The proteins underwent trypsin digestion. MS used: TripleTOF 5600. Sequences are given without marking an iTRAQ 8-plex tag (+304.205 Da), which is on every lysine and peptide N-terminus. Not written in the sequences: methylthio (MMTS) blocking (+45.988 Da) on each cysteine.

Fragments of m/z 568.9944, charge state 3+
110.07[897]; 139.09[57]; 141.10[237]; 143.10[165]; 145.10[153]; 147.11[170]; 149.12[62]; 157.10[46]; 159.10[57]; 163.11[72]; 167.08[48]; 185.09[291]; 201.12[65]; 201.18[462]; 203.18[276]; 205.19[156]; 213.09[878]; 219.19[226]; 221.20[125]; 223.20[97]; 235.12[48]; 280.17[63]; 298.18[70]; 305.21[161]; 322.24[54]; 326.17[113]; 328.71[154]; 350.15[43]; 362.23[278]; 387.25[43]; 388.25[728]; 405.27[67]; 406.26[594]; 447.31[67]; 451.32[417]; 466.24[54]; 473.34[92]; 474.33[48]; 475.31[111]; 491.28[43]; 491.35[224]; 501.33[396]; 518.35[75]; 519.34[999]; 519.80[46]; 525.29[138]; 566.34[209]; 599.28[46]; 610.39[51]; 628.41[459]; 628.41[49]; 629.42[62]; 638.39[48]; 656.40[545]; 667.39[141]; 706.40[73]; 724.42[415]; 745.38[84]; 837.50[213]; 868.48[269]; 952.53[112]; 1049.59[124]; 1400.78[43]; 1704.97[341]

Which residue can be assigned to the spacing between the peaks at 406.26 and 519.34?
The spacing of 113.08 matches leucine or isoleucine (L/I), whose residue mass is 113.08.

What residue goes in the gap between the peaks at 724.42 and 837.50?
The spacing comes out at 113.08. That corresponds to leucine or isoleucine (L/I), residue mass 113.08.

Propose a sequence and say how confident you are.
TLHPDLGTDK [0.99]

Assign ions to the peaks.
451.32 = y1; 566.34 = y2; 667.39 = y3; 724.42 = y4; 837.50 = y5; 952.53 = y6; 1049.59 = y7; 525.29 = y7^2; 406.26 = b1; 519.34 = b2; 656.40 = b3; 328.71 = b3^2; 868.48 = b5; 491.28 = b6^2; 519.80 = b7^2; 706.40 = y4-18; 501.33 = b2-18; 638.39 = b3-18; 491.35 = a2; 628.41 = a3; 1704.97 = precursor; 185.09 = int PD-28; 213.09 = int PD; 235.12 = int HP; 326.17 = int PDL; 350.15 = int HPD; 110.07 = H immonium; 305.21 = whole tag

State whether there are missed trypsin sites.
No missed sites.